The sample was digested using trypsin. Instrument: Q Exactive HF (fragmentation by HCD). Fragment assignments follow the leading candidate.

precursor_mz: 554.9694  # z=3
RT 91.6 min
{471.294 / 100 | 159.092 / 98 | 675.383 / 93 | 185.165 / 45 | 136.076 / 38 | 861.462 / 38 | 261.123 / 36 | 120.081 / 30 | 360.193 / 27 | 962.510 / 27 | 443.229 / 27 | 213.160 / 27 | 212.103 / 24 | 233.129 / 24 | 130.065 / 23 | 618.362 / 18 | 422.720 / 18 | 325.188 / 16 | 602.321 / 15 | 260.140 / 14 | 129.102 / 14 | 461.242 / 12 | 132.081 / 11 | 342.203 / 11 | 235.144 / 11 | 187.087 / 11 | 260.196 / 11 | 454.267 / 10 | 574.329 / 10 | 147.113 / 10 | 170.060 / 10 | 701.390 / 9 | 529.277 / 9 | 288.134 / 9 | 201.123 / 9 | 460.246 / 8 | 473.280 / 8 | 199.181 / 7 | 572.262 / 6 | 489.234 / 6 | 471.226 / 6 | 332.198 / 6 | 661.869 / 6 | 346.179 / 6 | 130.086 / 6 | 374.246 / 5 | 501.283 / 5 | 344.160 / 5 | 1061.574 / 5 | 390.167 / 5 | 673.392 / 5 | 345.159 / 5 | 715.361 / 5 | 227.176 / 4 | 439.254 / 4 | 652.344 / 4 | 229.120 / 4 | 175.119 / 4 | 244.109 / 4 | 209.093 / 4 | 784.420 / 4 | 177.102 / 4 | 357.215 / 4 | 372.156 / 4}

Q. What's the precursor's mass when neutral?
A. Take the m/z, subtract 1.00728, multiply what remains by 3, and you get 1661.886 Da.

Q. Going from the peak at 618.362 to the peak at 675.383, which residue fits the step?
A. That is a gap of 57.021, so it matches glycine (G) (residue mass 57.021).

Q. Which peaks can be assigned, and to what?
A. 147.113 -> y1+ +K, 260.196 -> y2+ +L, 374.246 -> y3+ +N, 471.294 -> y4+ +P, 618.362 -> y5+ +F, 675.383 -> y6+ +G, 861.462 -> y7+ +W, 962.510 -> y8+ +T, 1061.574 -> y9+ +V, 213.160 -> b2+ +IV, 342.203 -> b3+ +E, 439.254 -> b4+ +P, 602.321 -> b5+ +Y, 701.390 -> b6+ +V, 129.102 -> y1-H2O+, 130.086 -> y1-NH3+, 357.215 -> y3-NH3+, 454.267 -> y4-NH3+, 422.720 -> y7-NH3++, 652.344 -> y11-H2O++, 784.420 -> b7-H2O+, 185.165 -> a2+, 673.392 -> a6+, 201.123 -> VT internal, 212.103 -> PN internal, 229.120 -> VE internal, 233.129 -> PY-CO internal, 244.109 -> WG internal, 260.140 -> TW-CO internal, 261.123 -> PY internal, 288.134 -> TW internal, 325.188 -> PNL internal, 345.159 -> TWG internal, 360.193 -> PYV internal, 372.156 -> EPY-H2O internal, 390.167 -> EPY internal, 461.242 -> PYVT internal, 489.234 -> VEPY internal, 120.081 -> imm. F, 136.076 -> imm. Y, 159.092 -> imm. W

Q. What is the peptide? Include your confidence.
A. IVEPYVTWGFPNLK
Conf.: near certain
Other possibilities: none close